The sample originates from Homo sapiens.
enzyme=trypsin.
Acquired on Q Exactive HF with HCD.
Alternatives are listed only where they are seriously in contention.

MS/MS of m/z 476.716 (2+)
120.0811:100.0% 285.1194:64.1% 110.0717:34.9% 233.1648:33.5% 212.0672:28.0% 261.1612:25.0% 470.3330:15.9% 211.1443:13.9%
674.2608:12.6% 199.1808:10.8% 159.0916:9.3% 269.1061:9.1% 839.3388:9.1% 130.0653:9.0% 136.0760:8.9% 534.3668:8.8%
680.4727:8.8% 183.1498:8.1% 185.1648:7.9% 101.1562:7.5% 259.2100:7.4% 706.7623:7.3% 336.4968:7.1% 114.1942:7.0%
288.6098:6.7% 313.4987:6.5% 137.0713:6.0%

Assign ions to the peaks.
{"285.1194": "y2", "839.3388": "y6", "261.1612": "b2", "674.2608": "y5-H2O", "233.1648": "a2", "269.1061": "int(MH)", "110.0717": "imm. H", "120.0811": "imm. F"}

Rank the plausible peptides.
LFEFMHE
How sure: 85%
Alternatives: other (prob. 15%)

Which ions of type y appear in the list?
y2 and y6.

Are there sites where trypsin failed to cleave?
It has none.